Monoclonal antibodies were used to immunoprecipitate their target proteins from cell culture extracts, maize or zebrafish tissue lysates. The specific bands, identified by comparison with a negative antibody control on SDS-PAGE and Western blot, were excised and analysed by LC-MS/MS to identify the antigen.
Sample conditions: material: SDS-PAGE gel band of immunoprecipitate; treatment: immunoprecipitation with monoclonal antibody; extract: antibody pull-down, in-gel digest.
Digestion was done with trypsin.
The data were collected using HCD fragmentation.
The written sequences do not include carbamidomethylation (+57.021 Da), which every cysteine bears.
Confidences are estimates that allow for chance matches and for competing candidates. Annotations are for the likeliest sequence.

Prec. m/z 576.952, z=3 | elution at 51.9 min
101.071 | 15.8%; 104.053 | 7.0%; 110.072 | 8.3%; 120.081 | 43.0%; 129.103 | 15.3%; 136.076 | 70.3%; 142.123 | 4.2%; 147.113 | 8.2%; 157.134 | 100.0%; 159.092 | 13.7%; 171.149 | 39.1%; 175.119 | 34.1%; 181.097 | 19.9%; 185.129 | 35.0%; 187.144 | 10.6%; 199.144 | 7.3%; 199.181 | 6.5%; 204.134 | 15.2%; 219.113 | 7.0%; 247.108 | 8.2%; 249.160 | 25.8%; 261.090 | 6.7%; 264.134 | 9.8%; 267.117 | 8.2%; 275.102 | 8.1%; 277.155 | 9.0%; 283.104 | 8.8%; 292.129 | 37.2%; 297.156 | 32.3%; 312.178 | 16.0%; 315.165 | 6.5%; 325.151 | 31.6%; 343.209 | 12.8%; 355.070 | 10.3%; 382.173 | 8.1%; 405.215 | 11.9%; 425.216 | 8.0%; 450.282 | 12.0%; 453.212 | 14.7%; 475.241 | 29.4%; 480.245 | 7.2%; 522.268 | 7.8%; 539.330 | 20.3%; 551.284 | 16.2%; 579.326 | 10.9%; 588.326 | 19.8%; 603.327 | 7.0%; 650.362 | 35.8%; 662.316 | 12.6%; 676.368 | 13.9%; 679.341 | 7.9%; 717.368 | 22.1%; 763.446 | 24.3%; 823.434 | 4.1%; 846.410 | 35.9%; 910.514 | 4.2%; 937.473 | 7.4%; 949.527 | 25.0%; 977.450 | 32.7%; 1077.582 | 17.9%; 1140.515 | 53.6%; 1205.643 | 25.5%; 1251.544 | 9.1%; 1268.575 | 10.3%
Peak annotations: 175.119: y1 +R; 312.178: y2 +H; 475.241: y3 +Y; 588.326: y4 +I; 717.368: y5 +E; 846.410: y6 +E; 977.450: y7 +M; 1140.515: y8 +Y; 1268.575: y9 +Q; 185.129: b2 +AI; 1251.544: y9-17; 157.134: a2; 249.160: internal-IY-28; 261.090: internal-ME; 264.134: internal-YQ-28; 277.155: internal-IY; 292.129: internal-YQ; 405.215: internal-IYQ; 101.071: immonium Q; 104.053: immonium M; 110.072: immonium H; 136.076: immonium Y
Proposed peptides:
  AIIYQYMEEIYHR	very high, 99%
PTMs: none; Calculated mass: 1727.8341 Da; Explained intensity: 50%; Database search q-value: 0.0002; Protein's organism: Homo sapiens; Precursor neutral mass: 1727.834 Da; Stretches of unproven order: A1-I2, I3-Y4
Further peaks fit a co-eluting peptide: KFLDTAFNLQAFEGK [z=3] - 147.113: y1; 204.134: y2; 480.245: y4; 551.284: y5; 676.368: b6; 679.341: y6; 823.434: b7; 937.473: b8